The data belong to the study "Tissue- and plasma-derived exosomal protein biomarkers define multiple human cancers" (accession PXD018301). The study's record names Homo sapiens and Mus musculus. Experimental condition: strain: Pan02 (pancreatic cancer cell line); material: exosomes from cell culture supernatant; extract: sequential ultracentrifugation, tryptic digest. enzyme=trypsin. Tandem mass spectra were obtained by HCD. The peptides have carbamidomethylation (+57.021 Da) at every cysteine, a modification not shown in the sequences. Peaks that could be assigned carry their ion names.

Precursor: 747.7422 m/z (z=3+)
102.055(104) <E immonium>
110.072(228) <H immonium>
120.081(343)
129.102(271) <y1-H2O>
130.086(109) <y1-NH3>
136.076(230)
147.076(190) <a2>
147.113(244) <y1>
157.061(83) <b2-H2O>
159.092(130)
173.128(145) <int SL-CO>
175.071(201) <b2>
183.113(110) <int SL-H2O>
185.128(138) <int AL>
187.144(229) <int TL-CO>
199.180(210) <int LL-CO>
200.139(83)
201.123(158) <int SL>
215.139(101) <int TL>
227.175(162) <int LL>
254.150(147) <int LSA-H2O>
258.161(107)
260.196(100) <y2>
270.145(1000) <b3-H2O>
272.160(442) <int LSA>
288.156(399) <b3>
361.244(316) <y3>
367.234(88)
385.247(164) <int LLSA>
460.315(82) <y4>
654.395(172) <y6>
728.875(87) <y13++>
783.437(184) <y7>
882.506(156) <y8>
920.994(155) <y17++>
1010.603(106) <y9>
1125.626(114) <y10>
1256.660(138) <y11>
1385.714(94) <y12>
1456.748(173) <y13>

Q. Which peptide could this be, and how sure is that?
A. SSLLSALLAEMDKVEGHVTLK
Certainty: secure